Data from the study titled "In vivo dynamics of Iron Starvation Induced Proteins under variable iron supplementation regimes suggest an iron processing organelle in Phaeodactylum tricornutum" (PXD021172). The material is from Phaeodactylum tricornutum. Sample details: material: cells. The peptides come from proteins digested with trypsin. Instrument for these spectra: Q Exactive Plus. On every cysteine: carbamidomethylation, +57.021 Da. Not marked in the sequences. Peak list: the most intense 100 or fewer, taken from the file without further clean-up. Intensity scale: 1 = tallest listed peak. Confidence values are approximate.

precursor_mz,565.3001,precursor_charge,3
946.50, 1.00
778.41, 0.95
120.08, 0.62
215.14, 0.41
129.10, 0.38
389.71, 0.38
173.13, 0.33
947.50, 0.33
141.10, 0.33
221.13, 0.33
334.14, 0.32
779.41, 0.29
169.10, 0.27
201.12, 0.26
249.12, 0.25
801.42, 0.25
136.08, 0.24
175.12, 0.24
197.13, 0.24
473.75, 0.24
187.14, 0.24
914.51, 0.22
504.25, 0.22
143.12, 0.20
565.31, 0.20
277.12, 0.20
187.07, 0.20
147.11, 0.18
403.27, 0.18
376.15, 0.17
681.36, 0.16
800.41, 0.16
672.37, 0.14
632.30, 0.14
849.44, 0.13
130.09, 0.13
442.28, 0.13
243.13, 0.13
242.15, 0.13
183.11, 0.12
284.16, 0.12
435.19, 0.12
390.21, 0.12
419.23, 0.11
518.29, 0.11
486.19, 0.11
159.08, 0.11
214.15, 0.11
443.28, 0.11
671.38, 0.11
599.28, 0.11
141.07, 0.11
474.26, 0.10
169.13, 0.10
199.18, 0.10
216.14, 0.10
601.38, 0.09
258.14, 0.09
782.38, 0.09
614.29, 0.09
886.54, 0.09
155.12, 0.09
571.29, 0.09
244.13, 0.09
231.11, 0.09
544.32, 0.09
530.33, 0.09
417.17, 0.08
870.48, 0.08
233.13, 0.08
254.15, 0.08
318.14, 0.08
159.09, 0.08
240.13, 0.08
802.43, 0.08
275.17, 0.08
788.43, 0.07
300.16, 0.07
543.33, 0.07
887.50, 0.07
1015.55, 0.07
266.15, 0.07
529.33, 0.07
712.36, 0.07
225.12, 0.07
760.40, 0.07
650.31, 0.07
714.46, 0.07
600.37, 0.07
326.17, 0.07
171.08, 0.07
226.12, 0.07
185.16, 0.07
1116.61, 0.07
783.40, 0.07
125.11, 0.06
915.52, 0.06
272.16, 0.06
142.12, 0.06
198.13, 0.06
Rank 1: LSTFEGIPAPYDKQK, 0.99
Modifications: none
Elemental formula: C78H120N18O24
Precursor error: +3.6 ppm
Intensity explained: 46%
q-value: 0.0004
From protein: Uncharacterized protein (PHATRDRAFT_25375, B7FSS8)
Taxon: Phaeodactylum tricornutum
Precursor neutral mass: 1692.878 Da
Residues the ladder does not order: L1-S2, T3-E5, G6-I7
Annotated peaks:
120.08,immonium F
129.10,y1-18
130.09,y1-17
136.08,immonium Y
147.11,y1
173.13,a2
183.11,b2-18
201.12,b2
258.14,y2-17
266.15,PAP internal
275.17,y2
284.16,b3-18
334.14,FEG internal
376.15,PYD internal
389.71,y6(2+)
390.21,y6(2+) M+1
403.27,y3
435.19,TFEG internal
473.75,y8(2+)
474.26,y8(2+) M+1
518.29,y4
681.36,y5
760.40,y6-18
778.41,y6
779.41,y6 M+1
782.38,y14-17(2+)
849.44,y7
946.50,y8
947.50,y8 M+1
1116.61,y10